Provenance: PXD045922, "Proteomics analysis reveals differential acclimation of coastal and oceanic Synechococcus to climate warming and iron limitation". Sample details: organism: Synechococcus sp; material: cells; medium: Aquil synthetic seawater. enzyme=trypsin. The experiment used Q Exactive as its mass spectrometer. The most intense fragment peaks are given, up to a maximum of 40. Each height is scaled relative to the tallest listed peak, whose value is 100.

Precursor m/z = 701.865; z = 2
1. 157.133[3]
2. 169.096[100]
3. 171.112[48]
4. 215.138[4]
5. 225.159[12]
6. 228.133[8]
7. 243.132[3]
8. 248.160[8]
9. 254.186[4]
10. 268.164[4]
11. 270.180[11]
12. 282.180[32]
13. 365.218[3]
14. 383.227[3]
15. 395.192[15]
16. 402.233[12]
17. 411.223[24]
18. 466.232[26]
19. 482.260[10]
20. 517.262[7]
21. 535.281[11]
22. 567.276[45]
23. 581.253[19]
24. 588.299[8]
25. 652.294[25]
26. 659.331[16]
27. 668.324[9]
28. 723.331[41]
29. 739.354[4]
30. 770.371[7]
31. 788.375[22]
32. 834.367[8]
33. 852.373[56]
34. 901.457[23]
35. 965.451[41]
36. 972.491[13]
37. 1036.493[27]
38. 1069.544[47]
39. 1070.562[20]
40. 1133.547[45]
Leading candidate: GLVPAIEAADAM(ox)TK (confidence 0.99)
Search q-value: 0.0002; Neutral mass: 1401.715 Da
Identified fragments: 169.096 is internal PA | 171.112 is b(2) | 215.138 is internal IE-CO | 243.132 is internal IE | 248.160 is y(2) | 268.164 is internal VPA | 270.180 is b(3) | 282.180 is internal PAI | 395.192 is y(3) | 402.233 is y(4)-CH4SO | 411.223 is internal PAIE | 466.232 is y(4) | 482.260 is internal PAIEA | 517.262 is y(5)-CH4SO | 535.281 is y(11)-CH4SO 2+ | 567.276 is y(11) 2+ | 581.253 is y(5) | 588.299 is y(6)-CH4SO | 652.294 is y(6) | 659.331 is y(7)-CH4SO | 723.331 is y(7) | 788.375 is y(8)-CH4SO | 834.367 is y(8)-H2O | 852.373 is y(8) | 901.457 is y(9)-CH4SO | 965.451 is y(9) | 972.491 is y(10)-CH4SO | 1036.493 is y(10) | 1069.544 is y(11)-CH4SO | 1133.547 is y(11)